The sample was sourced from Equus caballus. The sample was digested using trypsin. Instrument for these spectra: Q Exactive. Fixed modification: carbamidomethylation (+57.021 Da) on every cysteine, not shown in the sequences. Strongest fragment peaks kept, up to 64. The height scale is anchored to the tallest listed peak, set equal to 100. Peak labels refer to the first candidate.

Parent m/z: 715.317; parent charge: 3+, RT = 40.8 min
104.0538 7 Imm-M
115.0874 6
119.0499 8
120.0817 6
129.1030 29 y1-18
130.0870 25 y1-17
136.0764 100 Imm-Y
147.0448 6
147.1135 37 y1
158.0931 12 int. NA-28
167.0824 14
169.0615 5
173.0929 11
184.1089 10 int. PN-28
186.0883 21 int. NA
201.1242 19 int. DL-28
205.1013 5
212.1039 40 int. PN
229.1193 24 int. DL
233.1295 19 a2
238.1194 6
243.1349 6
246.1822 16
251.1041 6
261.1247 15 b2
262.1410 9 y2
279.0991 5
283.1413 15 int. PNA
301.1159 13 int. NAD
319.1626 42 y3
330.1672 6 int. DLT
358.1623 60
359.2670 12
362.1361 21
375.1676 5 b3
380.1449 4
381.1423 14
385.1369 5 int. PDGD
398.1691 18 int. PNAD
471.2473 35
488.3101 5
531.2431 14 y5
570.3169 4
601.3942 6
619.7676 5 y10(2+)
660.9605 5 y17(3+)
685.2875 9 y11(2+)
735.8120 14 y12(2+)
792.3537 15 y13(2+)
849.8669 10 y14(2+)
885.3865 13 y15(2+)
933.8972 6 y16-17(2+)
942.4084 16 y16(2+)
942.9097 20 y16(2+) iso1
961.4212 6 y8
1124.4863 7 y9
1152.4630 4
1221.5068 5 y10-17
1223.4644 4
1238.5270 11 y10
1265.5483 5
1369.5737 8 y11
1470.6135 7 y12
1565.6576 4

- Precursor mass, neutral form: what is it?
  M = (m/z − 1.00728) × 3 = 2142.929 Da.

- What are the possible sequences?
  1. YPNADLTMNYCRNPDGDK - 0.99